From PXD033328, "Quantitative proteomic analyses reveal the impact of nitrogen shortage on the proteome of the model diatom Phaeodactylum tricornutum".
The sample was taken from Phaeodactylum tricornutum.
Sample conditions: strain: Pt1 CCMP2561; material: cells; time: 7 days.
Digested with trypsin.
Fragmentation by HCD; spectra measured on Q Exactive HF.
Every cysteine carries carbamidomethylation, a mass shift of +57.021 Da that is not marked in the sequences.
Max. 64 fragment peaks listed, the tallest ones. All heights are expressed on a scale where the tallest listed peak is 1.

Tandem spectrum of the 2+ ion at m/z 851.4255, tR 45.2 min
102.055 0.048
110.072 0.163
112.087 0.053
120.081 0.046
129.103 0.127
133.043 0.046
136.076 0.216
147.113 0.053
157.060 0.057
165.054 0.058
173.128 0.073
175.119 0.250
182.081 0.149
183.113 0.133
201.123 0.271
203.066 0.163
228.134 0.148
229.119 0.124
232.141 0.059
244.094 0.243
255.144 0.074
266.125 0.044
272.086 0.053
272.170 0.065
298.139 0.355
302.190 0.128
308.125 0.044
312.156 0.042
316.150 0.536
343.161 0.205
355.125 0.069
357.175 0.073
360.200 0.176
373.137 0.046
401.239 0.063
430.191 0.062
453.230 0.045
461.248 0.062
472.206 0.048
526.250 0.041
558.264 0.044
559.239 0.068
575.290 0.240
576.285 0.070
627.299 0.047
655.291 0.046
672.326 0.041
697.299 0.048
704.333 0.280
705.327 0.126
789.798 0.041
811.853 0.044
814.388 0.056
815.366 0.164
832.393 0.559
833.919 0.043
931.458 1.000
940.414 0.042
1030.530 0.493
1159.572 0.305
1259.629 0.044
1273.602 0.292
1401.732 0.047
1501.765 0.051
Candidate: LSDLNEVVQENTGAGR
Match confidence: confident, 99%
Modifications: none; Mass error: +2.1 ppm; Matched intensity: 71%; From protein: Tic22-like protein (PTTT1_LOCUS9212, A0A8J9T7E1); Protein positions: 90-105; Taxon: Phaeodactylum tricornutum
Annotated peaks:
* 102.055 = immonium E
* 112.087 = immonium R-NH3
* 173.128 = a_2
* 175.119 = y_1
* 183.113 = b_2-H2O
* 201.123 = b_2
* 203.066 = int. SD
* 228.134 = int. LN
* 229.119 = int. DL
* 232.141 = y_2
* 244.094 = int. NE
* 298.139 = b_3-H2O
* 316.150 = b_3
* 343.161 = int. DLN
* 357.175 = int. LNE
* 360.200 = y_4
* 430.191 = int. SDLN
* 461.248 = y_5
* 472.206 = int. DLNE
* 526.250 = b_5-NH3
* 558.264 = y_6-NH3
* 575.290 = y_6
* 655.291 = b_6-NH3
* 672.326 = b_6
* 704.333 = y_7
* 814.388 = y_8-H2O
* 815.366 = y_8-NH3
* 832.393 = y_8
* 931.458 = y_9
* 1030.530 = y_10
* 1159.572 = y_11